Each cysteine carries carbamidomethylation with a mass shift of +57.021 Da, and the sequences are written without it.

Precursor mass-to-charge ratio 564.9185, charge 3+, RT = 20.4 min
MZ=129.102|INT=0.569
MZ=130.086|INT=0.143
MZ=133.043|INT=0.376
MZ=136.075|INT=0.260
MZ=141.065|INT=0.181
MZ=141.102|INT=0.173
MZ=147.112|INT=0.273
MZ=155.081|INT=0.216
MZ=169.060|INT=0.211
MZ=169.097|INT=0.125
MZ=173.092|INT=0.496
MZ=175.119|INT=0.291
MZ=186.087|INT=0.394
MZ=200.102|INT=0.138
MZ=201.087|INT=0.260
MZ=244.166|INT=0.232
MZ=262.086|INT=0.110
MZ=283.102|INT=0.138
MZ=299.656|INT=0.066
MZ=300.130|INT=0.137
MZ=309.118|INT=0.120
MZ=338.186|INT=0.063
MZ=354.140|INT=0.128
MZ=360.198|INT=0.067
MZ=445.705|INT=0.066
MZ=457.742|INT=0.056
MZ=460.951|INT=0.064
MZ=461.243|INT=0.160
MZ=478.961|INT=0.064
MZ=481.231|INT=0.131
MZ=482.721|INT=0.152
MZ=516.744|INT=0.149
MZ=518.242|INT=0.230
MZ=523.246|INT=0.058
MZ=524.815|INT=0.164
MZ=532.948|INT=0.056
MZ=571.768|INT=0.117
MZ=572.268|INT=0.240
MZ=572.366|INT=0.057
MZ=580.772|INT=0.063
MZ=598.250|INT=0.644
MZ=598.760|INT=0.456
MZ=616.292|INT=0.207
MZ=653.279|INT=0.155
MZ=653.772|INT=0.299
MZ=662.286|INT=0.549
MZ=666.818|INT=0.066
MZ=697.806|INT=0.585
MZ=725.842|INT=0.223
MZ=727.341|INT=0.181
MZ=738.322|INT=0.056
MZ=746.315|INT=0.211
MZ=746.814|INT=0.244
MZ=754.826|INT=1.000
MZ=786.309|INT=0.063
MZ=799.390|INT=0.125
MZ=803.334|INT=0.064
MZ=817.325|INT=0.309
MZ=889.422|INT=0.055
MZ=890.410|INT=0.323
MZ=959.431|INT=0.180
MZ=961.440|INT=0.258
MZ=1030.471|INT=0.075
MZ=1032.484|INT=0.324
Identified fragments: y1 at 175.12; y3 at 360.20; y4 at 461.24; y5++ at 299.66; y6 at 727.34; y7 at 890.41; y7++ at 445.71; y8 at 961.44; y8++ at 481.23; y9 at 1032.48; y9++ at 516.74; y10++ at 580.77; y11++ at 616.29; y12++ at 666.82; b2 at 201.09; b8 at 803.33; y10-H2O++ at 571.77; y10-NH3++ at 572.27; y13-NH3++ at 738.32; b8-NH3 at 786.31; a2 at 173.09; Imm-C(cam) at 133.04; Imm-Y at 136.08
Sequence: AECTAQAAYEHTQGR
Confidence in the match: confident
Calculated mass: 1691.7322 Da
Error: +0.9 ppm
Bond coverage: 12 of 14
Neutral mass: 1691.734 Da

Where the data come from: The sample material stems from Nasonia vitripennis. Protease: trypsin. Run on Q Exactive HF.